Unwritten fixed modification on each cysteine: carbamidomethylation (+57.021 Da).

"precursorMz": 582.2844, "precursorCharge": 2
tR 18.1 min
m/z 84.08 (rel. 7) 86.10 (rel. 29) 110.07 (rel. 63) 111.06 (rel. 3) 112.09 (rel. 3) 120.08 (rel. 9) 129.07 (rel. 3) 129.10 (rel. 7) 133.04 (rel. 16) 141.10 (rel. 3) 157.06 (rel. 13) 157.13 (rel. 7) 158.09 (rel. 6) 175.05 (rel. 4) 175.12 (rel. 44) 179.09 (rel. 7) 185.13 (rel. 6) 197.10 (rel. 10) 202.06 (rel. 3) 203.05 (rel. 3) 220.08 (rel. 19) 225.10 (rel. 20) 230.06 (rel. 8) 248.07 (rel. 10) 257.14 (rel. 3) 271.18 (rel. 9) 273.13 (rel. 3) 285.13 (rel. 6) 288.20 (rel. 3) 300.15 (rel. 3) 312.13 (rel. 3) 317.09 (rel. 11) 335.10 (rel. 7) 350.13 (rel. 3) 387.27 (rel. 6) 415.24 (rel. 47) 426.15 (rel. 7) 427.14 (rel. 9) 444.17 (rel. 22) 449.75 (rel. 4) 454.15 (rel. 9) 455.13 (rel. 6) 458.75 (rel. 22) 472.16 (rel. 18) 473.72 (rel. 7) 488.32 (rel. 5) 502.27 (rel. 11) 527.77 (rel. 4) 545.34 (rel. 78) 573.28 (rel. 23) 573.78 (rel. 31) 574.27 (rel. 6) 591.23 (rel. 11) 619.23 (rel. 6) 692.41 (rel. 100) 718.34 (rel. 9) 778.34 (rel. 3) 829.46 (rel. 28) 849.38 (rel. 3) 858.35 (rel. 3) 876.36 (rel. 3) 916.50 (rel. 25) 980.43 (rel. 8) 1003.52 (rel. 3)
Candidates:
#1 CSSHFGTVLR [near certain]
Elemental formula: C49H78N16O15S | Theoretical neutral mass: 1162.5553 Da | Precursor error: -0.9 ppm | Share of listed intensity explained: 84% | Cleavages seen: 9 of 9 | Residues whose order the peaks leave open: none
Marked peaks: imm L/I (86.10), imm H (110.07), imm R-NH3 (112.09), imm F (120.08), a_1 (133.04), y_1-NH3 (158.09), y_1 (175.12), internal SH-CO (197.10), a_2 (220.08), internal SH (225.10), b_2-H2O (230.06), b_2 (248.07), internal HF-CO (257.14), y_2-NH3 (271.18), internal HF (285.13), y_2 (288.20), internal SSH (312.13), b_3-H2O (317.09), b_3 (335.10), y_3 (387.27), y_7++ (415.24), a_4 (444.17), y_8-H2O++ (449.75), b_4-H2O (454.15), y_8++ (458.75), b_4 (472.16), y_4 (488.32), y_9++ (502.27), y_5 (545.34), prec-H2O++ (573.28), prec-NH3++ (573.78), a_5 (591.23), b_5 (619.23), y_6 (692.41), y_7 (829.46), b_8-H2O (858.35), b_8 (876.36), y_8 (916.50), y_9 (1003.52)

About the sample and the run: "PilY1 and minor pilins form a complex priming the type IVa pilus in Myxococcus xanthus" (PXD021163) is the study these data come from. Species: Myxococcus xanthus DK 1622. The study asks how PilY1 and four minor pilins contribute to type IVa pilus extension in Myxococcus xanthus. Label-free proteomics was used on whole-cell extracts of cells grown on CTT agar and on pull-downs of tagged PilY1.3 or PilW3 against tagged GFP controls, to find interaction partners within the pilus machine. Conditions of this sample: strain: DK1622 derivative. enzyme=trypsin. Instrument of acquisition: Q Exactive.